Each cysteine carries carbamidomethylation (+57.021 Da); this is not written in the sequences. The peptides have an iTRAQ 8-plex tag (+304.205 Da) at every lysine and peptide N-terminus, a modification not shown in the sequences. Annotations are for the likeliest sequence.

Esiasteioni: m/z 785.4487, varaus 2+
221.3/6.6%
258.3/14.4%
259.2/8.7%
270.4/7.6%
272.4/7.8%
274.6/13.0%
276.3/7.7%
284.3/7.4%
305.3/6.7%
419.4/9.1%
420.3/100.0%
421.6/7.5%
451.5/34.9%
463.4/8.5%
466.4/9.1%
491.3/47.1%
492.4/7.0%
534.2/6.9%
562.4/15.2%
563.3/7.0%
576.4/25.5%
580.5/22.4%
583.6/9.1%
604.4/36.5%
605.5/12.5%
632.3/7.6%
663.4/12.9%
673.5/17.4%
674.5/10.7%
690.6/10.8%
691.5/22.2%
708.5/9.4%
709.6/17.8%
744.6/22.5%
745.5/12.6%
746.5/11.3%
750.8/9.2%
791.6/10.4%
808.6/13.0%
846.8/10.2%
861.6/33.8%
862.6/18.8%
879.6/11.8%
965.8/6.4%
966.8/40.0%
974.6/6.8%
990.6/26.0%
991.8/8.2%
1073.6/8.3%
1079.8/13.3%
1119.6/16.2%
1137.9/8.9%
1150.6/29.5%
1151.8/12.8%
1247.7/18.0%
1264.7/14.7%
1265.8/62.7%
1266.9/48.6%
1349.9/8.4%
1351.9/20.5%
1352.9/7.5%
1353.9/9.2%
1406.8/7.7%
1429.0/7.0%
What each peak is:
m/z 451.5: y1
m/z 580.5: y2
m/z 709.6: y3
m/z 808.6: y4
m/z 879.6: y5
m/z 966.8: y6
m/z 1079.8: y7
m/z 1150.6: y8
m/z 420.3: b1
m/z 491.3: b2
m/z 604.4: b3
m/z 691.5: b4
m/z 861.6: b6
m/z 990.6: b7
m/z 1119.6: b8
m/z 562.4: y2-H2O
m/z 791.6: y4-NH3
m/z 673.5: b4-H2O
m/z 744.6: b5-H2O
m/z 463.4: a2
m/z 492.4: b2 13C
m/z 605.5: b3 13C
m/z 745.5: b5-H2O 13C
m/z 991.8: b7 13C
m/z 1151.8: y8 13C
Sequence: DAISAVEEK
Conf.: high
Mods: only the fixed ones; Calculated monoisotopic mass: 1568.8871 Da; Precursor error: -2.7 ppm; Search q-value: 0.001; Protein: KIF-binding protein (Kifbp, Q4G074); Protein positions: 368-376; Stretches of unproven order: none

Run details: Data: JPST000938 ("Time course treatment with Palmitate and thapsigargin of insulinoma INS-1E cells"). The sample is from Rattus rattus. Sample conditions: material: INS-1E insulinoma cells; strain: INS-1E. Protein digestion was performed with trypsin. These are CID spectra acquired on LTQ Orbitrap Velos. Fragment masses are of low resolution, good to about 0.5 m/z.